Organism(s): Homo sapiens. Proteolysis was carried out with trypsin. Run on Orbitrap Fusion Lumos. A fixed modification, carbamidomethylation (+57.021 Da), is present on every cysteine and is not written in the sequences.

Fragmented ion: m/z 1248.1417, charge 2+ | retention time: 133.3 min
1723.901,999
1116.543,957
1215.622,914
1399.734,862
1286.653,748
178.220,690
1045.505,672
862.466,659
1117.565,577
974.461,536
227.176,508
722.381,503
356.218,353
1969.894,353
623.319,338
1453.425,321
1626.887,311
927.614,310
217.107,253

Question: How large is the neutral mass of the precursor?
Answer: Using (m/z − 1.00728) × 2, the mass is 2494.269 Da.

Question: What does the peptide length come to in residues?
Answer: Length: 23 residues.

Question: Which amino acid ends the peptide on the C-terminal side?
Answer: R, arginine.

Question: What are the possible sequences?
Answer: {"LLEVSDDPQVLAVAAHDVGEYVR": "secure"}

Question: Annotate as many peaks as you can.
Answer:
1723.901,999 y16
1116.543,957 y10
1215.622,914 y11
1399.734,862 y13
1286.653,748 y12
178.220,690 unassigned
1045.505,672 y9
862.466,659 y16^2+
1117.565,577 unassigned
974.461,536 y8
227.176,508 b2
722.381,503 y6
356.218,353 b3
1969.894,353 unassigned
623.319,338 y5
1453.425,321 unassigned
1626.887,311 y15
927.614,310 unassigned
217.107,253 unassigned

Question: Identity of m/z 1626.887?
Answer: m/z 1626.887 is y15: the last 15 residues (QVLAVAAHDVGEYVR), charge 1+.

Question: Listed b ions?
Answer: b2 and b3.